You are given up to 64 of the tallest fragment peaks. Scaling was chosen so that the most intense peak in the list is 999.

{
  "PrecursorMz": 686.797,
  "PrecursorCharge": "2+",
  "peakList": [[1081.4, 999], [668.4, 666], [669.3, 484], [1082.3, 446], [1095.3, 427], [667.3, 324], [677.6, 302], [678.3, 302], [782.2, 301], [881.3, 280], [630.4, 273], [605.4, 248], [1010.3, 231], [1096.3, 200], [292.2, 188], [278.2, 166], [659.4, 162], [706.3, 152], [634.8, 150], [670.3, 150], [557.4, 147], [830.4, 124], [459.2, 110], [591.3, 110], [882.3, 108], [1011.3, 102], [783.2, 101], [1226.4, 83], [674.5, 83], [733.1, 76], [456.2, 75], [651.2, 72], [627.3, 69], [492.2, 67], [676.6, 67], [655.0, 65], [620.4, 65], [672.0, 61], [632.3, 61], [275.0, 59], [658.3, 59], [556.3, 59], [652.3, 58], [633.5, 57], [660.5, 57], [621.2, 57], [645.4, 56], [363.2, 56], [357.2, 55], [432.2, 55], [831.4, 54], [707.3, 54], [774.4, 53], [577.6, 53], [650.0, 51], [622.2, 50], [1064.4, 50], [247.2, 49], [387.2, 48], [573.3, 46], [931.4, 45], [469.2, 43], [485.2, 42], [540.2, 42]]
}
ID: YKAEVDC(cam)DNMK
Estimated confidence: 98%
Mods: carbamidomethylation on C7
Explained intensity: 54%
Bonds covered: 8 of 10
From protein: Vacuolar protein sorting-associated protein 13C (CGI_10026852, K1QCU7)
Location: 48-58
Protein's organism: Magallana gigas
Precursor neutral mass: 1371.579 Da
Fragment assignments: {"b(2)-NH3": 275.0, "y(2)": 278.2, "b(2)": 292.2, "b(3)": 363.2, "b(4)": 492.2, "b(5)-H2O": 573.3, "b(5)": 591.3, "y(10)++": 605.4, "y(5)": 667.3, "prec-H2O++": 677.6, "b(6)": 706.3, "b(6) iso1": 707.3, "y(6)": 782.2, "y(6) iso1": 783.2, "y(7)": 881.3, "y(7) iso1": 882.3, "y(8)": 1010.3, "y(8) iso1": 1011.3, "y(9)-NH3": 1064.4, "y(9)": 1081.4, "y(9) iso1": 1082.3, "b(9)": 1095.3, "b(9) iso1": 1096.3, "b(10)": 1226.4}

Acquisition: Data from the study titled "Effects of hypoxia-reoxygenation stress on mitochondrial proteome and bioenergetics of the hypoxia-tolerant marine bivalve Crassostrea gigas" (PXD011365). Sampled organism(s): Magallana gigas. Conditions of this sample: material: gill mitochondria; extract: phosphoprotein-enriched mitochondrial proteins. The protease here was trypsin. Fragment m/z values are accurate only to about 0.5.